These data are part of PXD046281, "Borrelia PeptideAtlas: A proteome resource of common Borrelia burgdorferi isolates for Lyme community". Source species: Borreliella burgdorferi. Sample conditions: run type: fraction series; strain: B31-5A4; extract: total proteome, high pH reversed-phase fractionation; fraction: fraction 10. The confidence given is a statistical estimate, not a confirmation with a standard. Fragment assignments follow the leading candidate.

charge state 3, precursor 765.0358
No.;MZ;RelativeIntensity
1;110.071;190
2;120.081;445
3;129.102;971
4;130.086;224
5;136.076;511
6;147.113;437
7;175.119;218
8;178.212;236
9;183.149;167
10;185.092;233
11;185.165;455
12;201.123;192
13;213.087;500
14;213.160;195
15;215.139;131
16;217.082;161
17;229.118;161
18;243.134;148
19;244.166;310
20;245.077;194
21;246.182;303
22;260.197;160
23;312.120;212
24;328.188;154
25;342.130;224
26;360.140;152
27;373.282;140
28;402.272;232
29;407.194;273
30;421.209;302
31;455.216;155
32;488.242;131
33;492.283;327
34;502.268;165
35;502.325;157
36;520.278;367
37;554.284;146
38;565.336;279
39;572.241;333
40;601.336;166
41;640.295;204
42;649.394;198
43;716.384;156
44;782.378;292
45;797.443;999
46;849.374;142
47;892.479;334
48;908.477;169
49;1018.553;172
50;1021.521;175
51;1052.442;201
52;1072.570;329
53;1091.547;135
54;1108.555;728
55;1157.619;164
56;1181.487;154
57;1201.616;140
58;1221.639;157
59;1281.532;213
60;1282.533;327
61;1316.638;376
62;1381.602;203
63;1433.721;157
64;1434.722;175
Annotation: 147.113 [y1+ +K], 260.197 [y2+ +L], 373.282 [y3+ +L], 502.325 [y4+ +E], 649.394 [y5+ +F], 892.479 [y7+ +NE], 1021.521 [y8+ +E], 1108.555 [y9+ +S], 1221.639 [y10+ +I], 1433.721 [y12+ +PD], 360.140 [b3+ +ETE], 129.102 [y1-H2O+], 130.086 [y1-NH3+], 213.087 [b2-H2O+], 342.130 [b3-H2O+], 455.216 [b4-H2O+], 640.295 [b6-H2O+], 120.081 [immonium F], 1434.722 [y12+ iso1]
Peptide: ETEINANSPDISENEFELLK via the M+1 peak (90%)
Mods: none
Share of listed intensity explained: 34%
Backbone bonds with an ion: 11 of 19